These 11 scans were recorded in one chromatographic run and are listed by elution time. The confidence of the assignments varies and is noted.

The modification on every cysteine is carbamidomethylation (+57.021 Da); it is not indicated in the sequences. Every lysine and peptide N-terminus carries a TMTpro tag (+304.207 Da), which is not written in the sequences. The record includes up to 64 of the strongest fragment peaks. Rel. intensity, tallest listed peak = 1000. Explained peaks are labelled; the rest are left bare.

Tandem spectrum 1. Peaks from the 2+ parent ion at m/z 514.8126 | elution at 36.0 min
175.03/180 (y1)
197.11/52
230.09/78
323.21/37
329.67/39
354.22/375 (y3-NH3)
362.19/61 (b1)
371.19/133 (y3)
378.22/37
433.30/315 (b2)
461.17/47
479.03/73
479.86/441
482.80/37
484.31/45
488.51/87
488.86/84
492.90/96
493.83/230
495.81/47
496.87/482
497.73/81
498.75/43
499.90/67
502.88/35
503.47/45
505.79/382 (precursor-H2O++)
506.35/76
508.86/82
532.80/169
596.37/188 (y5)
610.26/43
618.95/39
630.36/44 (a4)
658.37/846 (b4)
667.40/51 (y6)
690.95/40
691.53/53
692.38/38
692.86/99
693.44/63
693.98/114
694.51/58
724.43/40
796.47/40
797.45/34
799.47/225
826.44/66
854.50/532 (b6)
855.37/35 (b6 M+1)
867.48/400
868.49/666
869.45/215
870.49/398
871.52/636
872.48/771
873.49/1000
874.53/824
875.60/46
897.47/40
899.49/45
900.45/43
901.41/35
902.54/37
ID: GAPQPVR (80%); else none of these (20%)

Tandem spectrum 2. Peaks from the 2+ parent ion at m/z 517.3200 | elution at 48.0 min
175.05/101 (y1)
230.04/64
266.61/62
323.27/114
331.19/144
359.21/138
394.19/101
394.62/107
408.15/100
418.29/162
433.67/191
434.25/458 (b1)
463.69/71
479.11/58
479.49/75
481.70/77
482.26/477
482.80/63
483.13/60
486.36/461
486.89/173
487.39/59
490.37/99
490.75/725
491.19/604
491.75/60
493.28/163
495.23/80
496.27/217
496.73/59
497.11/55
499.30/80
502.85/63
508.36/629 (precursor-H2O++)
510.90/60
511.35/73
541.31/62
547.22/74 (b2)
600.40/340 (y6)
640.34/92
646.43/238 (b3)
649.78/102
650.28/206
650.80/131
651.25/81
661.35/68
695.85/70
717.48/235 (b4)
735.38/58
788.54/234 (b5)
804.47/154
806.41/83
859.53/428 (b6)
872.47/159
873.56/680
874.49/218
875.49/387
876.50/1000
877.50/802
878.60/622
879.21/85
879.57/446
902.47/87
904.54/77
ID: EIVAAAR (45%); else ELVAAAR (45%)
Mass alone cannot separate the I and L versions.

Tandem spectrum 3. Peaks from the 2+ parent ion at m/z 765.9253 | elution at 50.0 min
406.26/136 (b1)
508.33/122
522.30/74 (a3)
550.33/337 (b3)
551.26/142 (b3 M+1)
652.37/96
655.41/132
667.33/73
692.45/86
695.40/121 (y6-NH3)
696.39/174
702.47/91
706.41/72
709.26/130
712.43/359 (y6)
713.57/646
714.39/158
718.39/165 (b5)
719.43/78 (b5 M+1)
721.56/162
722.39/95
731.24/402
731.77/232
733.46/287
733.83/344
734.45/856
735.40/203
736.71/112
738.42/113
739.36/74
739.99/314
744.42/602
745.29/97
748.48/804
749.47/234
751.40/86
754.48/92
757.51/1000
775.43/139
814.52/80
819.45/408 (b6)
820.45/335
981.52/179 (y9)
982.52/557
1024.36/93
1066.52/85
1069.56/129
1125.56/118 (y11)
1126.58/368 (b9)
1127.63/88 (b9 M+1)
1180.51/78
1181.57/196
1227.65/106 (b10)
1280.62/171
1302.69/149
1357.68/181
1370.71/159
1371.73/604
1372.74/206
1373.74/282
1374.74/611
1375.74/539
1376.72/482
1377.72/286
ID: TGSPATPPLTER (99%)
Modified residues: only the fixed ones
Chemical formula: C60[13C]7H112N16[15N]2O22
Calculated monoisotopic mass: 1529.8374 Da
Cleavages seen: 6 of 11
Protein: Transcriptional regulator, TetR family (KY5_2384, A0A291Q721)

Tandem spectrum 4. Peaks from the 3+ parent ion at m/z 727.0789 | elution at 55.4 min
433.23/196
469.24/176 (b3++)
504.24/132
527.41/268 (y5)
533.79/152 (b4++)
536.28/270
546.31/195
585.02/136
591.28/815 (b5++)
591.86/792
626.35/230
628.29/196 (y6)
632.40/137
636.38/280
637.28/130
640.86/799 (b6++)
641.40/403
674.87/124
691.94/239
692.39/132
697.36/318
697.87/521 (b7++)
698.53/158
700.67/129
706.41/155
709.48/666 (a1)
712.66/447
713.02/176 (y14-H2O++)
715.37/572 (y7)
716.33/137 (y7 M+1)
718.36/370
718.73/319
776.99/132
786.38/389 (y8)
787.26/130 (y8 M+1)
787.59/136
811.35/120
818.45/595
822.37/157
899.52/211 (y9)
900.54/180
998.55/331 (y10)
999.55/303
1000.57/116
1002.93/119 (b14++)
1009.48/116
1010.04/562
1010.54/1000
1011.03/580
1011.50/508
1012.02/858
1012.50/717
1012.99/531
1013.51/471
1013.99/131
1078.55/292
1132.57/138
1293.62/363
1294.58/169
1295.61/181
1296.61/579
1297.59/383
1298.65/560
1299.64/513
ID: KAEEDVIASTPGTPR (99%)
Modified residues: only the fixed ones
Chemical formula: C82[13C]14H161N21[15N]4O31
Calculated monoisotopic mass: 2178.2141 Da
Cleavages seen: 9 of 14
Protein: histidine kinase (KY5_1134c, A0A291Q3G5)

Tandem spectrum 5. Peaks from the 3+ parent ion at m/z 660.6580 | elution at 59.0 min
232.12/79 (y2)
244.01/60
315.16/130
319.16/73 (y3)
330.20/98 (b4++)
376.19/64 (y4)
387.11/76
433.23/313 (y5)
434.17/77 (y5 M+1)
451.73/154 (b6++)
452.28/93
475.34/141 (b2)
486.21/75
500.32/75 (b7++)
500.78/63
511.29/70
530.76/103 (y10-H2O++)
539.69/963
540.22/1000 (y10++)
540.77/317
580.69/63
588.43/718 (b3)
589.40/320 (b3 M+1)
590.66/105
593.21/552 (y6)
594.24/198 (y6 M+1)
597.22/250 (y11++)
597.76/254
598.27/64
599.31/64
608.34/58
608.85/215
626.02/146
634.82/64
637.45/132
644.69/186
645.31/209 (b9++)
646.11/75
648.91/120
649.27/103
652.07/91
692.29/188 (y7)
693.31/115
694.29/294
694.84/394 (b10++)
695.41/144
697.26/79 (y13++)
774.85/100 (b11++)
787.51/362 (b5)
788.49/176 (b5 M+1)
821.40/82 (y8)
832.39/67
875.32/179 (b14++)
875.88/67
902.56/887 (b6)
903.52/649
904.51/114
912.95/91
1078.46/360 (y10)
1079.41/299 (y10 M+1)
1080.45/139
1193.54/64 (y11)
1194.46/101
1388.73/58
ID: GLIAQDPCEVCGGSGR (99%)
Modified residues: only the fixed ones
Chemical formula: C74[13C]7H135N23[15N]2O28S2
Calculated monoisotopic mass: 1978.9525 Da
Cleavages seen: 13 of 15
Protein: Chaperone protein DnaJ (dnaJ, A0A291QCA4)

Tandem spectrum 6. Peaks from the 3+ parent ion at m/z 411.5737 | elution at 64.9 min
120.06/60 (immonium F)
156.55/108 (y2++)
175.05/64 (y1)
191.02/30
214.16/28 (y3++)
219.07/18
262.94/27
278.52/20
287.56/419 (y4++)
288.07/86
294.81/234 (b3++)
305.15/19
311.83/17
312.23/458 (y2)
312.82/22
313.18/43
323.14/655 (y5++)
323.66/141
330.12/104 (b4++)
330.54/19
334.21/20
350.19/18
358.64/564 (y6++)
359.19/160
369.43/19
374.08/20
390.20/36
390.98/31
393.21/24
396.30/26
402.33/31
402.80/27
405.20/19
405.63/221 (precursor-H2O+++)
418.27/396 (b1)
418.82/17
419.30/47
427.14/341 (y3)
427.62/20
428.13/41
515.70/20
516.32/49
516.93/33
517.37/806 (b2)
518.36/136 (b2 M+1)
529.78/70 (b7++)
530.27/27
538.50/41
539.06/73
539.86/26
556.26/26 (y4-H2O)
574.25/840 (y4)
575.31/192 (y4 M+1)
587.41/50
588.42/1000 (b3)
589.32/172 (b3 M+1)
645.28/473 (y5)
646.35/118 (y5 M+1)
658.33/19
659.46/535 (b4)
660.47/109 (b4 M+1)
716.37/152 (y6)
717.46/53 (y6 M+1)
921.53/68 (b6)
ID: LVAAFDHR (99%)
Modified residues: only the fixed ones
Chemical formula: C50[13C]7H90N14[15N]2O14
Calculated monoisotopic mass: 1231.6998 Da
Cleavages seen: 7 of 7

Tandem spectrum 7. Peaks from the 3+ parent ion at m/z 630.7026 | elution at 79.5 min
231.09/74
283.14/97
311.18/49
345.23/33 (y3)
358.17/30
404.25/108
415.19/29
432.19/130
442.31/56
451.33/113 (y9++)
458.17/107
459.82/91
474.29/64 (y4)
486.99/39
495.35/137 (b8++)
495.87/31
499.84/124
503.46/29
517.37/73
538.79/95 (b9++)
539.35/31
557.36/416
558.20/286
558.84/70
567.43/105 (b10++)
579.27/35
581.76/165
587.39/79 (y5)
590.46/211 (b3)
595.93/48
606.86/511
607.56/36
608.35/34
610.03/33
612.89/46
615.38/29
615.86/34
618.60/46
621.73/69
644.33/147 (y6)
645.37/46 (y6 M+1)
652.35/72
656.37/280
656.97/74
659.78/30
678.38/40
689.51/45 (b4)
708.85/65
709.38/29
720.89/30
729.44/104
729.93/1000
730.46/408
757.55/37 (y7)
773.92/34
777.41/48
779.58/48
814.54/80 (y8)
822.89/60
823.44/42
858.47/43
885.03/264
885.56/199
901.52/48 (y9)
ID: TALVTGAASGIGLEVAR (90%)
Modified residues: only the fixed ones
Chemical formula: C76[13C]7H145N21[15N]2O26
Calculated monoisotopic mass: 1889.0907 Da
Cleavages seen: 9 of 16
Protein: D-beta-hydroxybutyrate dehydrogenase (KY5_0917c, A0A291Q372)

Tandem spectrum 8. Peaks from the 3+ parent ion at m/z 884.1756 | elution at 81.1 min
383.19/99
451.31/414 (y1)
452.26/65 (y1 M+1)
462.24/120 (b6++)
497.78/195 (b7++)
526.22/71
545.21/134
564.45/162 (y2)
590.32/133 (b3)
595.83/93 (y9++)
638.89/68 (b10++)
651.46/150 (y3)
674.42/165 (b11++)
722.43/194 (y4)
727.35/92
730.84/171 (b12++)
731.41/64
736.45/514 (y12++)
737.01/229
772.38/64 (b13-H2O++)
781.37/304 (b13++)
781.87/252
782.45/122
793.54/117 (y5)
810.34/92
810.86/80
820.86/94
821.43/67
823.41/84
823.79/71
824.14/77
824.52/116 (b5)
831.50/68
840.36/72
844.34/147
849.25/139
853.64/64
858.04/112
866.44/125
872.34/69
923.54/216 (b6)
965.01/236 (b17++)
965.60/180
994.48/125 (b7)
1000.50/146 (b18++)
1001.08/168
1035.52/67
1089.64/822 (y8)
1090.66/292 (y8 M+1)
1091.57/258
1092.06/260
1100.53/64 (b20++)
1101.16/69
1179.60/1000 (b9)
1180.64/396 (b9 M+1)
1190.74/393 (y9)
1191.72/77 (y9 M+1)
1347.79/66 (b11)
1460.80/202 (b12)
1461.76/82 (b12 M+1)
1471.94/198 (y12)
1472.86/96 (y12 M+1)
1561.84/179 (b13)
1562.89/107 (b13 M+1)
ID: GEVSFVAGQPALTPAQAASLK (99%)
Modified residues: only the fixed ones
Chemical formula: C107[13C]14H198N26[15N]4O35
Calculated monoisotopic mass: 2649.4987 Da
Cleavages seen: 14 of 20
Protein: Oligopeptide ABC transporter, periplasmic oligopeptide-binding protein OppA (KY5_5861c, A0A291QGP2)

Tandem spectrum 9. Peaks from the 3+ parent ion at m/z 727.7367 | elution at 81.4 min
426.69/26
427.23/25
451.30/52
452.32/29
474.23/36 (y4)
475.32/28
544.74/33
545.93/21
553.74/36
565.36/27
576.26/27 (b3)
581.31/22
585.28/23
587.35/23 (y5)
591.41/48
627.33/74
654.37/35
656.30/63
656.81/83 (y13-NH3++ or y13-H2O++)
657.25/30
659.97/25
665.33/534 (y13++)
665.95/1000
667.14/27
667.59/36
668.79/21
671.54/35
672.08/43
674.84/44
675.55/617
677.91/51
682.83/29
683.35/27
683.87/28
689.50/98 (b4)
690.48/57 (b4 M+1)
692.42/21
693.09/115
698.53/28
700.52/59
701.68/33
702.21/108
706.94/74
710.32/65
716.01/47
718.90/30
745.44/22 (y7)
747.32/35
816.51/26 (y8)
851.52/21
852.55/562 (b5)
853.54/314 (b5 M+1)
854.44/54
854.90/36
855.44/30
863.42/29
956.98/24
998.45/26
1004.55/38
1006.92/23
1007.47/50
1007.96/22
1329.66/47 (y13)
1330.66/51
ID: ATVLYPPTM[+15.9949]AASAIDLAR (90%)
Modified residues: oxidation on M9
Chemical formula: C91[13C]7H162N22[15N]2O29S
Calculated monoisotopic mass: 2180.1836 Da
Cleavages seen: 7 of 17

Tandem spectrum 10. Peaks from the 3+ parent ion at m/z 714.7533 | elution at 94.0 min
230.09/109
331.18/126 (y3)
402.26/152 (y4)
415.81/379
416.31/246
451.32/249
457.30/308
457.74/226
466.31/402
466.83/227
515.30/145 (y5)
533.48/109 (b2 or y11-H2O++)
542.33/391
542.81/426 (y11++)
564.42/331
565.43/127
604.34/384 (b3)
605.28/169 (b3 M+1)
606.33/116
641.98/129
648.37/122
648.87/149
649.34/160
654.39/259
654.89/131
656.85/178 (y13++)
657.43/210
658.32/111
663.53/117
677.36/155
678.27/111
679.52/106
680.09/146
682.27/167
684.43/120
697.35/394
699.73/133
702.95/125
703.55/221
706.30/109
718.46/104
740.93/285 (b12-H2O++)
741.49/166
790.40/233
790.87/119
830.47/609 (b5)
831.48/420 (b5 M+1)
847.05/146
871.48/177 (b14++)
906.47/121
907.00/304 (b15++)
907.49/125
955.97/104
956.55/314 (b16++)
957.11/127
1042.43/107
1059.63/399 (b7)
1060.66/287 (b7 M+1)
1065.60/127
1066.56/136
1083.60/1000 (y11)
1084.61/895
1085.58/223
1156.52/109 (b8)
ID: VEALITQPTGIAEIAVGR (99%)
Modified residues: only the fixed ones
Chemical formula: C89[13C]7H165N23[15N]2O29
Calculated monoisotopic mass: 2141.2381 Da
Cleavages seen: 8 of 17
Protein: Peroxynitrite isomerase (KY5_1368, A0A291Q4F7)

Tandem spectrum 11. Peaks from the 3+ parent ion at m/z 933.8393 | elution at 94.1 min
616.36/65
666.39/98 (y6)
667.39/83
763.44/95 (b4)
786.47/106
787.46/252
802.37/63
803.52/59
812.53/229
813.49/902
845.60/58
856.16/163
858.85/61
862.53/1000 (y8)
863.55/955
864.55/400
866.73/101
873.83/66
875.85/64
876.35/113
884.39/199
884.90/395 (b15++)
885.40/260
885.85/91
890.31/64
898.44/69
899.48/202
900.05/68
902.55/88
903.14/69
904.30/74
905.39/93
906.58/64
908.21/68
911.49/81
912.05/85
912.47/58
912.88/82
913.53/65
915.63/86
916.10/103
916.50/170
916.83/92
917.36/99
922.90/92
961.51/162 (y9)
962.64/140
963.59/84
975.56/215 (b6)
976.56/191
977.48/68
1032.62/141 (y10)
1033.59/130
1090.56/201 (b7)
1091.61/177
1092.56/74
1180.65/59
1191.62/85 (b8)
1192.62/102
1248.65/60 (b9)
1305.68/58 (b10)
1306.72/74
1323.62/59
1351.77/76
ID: TELDVLDTGGGSGNFAVPVALLGHR (90%)
Modified residues: only the fixed ones
Chemical formula: C117[13C]7H200N32[15N]2O39
Calculated monoisotopic mass: 2798.4887 Da
Cleavages seen: 10 of 24
Protein: S-adenosylmethionine-dependent methyltransferase (KY5_2078c, A0A291Q6G1)

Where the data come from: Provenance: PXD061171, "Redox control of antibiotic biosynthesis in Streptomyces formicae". The sample comes from Streptomyces formicae. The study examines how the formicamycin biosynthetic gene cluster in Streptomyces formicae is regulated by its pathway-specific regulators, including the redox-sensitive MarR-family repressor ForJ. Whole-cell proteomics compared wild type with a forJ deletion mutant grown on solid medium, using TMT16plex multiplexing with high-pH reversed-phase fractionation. Enzymatic digestion was performed using trypsin. Instrument and fragmentation method: Orbitrap Eclipse, CID. Expect fragment mass errors of up to 0.5 m/z.